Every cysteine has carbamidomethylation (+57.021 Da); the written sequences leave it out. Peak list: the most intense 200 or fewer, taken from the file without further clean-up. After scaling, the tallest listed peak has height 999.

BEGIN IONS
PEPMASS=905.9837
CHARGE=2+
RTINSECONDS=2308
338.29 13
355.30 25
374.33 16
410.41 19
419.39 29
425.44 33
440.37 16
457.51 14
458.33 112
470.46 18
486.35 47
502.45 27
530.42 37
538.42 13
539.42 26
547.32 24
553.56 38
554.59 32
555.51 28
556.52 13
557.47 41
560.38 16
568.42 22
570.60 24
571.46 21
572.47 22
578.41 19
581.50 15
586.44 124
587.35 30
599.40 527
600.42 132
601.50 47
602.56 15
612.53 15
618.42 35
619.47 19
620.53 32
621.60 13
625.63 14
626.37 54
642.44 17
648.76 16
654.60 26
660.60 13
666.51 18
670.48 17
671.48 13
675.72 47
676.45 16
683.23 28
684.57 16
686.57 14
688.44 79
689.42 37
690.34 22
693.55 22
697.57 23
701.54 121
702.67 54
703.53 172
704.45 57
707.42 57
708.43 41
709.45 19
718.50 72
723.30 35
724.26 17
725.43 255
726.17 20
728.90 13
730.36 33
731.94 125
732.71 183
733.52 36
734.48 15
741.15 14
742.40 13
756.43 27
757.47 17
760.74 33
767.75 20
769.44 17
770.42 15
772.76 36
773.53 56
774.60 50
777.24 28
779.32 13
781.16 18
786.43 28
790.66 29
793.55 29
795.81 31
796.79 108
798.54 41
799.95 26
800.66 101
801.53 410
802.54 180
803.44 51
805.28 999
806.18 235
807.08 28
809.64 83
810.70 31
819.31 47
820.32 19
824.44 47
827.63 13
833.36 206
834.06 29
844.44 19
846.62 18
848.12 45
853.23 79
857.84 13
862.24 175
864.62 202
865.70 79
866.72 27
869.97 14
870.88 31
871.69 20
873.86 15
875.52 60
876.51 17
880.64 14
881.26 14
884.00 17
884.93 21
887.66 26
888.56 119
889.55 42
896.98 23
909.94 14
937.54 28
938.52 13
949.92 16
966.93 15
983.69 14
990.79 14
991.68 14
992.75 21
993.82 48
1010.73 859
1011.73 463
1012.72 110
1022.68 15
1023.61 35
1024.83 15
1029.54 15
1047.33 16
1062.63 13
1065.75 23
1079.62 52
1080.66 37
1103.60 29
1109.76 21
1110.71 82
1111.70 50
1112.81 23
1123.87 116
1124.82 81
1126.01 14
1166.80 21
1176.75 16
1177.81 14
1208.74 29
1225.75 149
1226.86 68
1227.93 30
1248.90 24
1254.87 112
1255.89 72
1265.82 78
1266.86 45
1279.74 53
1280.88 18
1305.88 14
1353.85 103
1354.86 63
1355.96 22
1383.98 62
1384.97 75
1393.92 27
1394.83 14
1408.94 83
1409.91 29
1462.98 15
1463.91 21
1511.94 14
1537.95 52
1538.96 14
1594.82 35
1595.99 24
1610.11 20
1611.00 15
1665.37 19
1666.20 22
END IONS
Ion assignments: y4 458.33; y5 +K 586.44; y6 +D 701.54; y7 +V 800.66; y9 +PI 1010.73; y10 +L 1123.87; y11 +M 1254.87; y12 +E 1383.98; y14++ +PK 805.28; b5 557.47; b6 +M 688.44; b7 +L 801.53; b10 +PIV 1110.71; b11 +D 1225.75; b12 +K 1353.85; b15++ +PTI 833.36; y9-H2O 992.75; b5-H2O 539.42; b11-NH3 1208.74; a7 773.53; y5 iso1 587.35; b6 iso1 689.42; y6 iso1 702.67; b7 iso1 802.54; b10 iso1 1111.70; y10 iso1 1124.82; b11 iso1 1226.86; y11 iso1 1255.89; b12 iso1 1354.86
Putative peptide: AMPKEMLPIVDKPTIQ
Reliability: 90%
Modifications: none; Molecular formula: C81H139N19O23S2; Share of listed intensity explained: 39%; Backbone bonds with an ion: 10 of 15; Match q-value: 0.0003; Organism: Bacillus subtilis; Order not fixed by the main ion series: A1-M2, P3-K4, P8-I9, P13-I15

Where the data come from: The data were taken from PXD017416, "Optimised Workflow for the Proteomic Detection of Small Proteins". Sample: Bacillus subtilis subsp. subtilis str. 168. Sample details: strain: 168 trp+; material: cells (intracellular proteins); extract: Arg-C digest; method: LTQ Orbitrap Elite, CID. Note that fragmentation was by CID. Low-resolution MS/MS; allow 0.5 m/z on fragment masses.